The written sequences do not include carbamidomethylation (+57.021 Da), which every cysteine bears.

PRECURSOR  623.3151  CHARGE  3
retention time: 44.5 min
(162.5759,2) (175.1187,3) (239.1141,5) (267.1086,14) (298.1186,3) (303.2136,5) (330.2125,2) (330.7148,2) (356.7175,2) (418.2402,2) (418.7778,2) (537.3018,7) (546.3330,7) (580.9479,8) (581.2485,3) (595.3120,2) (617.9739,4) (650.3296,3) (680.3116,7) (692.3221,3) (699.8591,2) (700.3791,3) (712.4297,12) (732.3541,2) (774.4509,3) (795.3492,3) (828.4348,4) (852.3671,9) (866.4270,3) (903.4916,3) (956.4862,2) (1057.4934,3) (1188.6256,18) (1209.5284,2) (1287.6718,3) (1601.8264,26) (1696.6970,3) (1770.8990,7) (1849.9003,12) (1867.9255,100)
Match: HEWQVN[Deamidated]GLEDIKDRK (99%)
Modifications: deamidation on N6
Formula: C81H126N24O27
Precursor error: +0.6 ppm
Order not shown by the fragments: H1-E2, W3-Q4, R14-K15
Ions assigned: 303.2136: y2+ +RK | 418.2402: y3+ +D | 546.3330: y4+ +K | 330.2125: y5++ +I | 774.4509: y6+ +D | 903.4916: y7+ +E | 537.3018: y9++ +GL | 1188.6256: y10+ +N[Deamidated] | 1287.6718: y11+ +V | 1601.8264: y13+ +WQ | 267.1086: b2+ +HE | 581.2485: b4+ +WQ | 680.3116: b5+ +V | 795.3492: b6+ +N[Deamidated] | 852.3671: b7+ +G | 1209.5284: b10+ +LED | 699.8591: y12-NH3++ | 239.1141: a2+ | 1867.9255: p+

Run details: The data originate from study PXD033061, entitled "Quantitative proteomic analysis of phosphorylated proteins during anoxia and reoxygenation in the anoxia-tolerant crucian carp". Species: Carassius carassius. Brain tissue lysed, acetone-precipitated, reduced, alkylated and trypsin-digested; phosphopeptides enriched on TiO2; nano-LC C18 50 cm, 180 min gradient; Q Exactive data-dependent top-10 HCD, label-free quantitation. Sample details: material: brain; extract: phosphopeptides (TiO2 enrichment). Proteins were digested with trypsin. The instrument was Q Exactive.